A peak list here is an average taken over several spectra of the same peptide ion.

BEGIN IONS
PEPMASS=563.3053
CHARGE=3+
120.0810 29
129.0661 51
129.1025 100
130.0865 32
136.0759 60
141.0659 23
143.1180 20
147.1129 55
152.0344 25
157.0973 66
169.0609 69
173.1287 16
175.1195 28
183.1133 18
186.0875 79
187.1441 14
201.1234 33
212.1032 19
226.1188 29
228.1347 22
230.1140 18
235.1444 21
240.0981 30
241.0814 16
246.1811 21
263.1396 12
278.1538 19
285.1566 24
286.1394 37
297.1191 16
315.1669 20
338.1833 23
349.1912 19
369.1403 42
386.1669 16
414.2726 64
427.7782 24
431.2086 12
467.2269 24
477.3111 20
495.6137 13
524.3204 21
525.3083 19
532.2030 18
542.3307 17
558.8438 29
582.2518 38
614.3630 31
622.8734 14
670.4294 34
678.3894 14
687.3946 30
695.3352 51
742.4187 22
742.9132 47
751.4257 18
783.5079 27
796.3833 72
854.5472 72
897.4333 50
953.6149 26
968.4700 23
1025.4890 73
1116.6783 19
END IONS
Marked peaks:
129.1025	y1-H2O
130.0865	y1-NH3
136.0759	immonium Y
147.1129	y1
169.0609	b2-NH3
186.0875	b2
246.1811	y2
297.1191	b3-H2O
414.2726	y4
427.7782	y8^2
477.3111	y9^2
525.3083	y5-NH3
542.3307	y5
558.8438	y10^2
614.3630	y11-NH3^2
622.8734	y11^2
670.4294	y6
678.3894	y12-H2O^2
687.3946	y12^2
742.9132	y13-H2O^2
783.5079	y7
854.5472	y8
953.6149	y9
1116.6783	y10
Interpretation: GQQ(+0.98)EQYVALKQPAVK, 90%
Formula: C75H122N20O24
Theoretical neutral mass: 1686.8941 Da
Share of listed intensity explained: 45%
Cleavages seen: 12 of 14
Protein's organism: Escherichia coli
Stretches of unproven order: G1-Q2, P12-A13

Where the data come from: The sample material stems from Escherichia coli. Tandem mass spectra were obtained by HCD.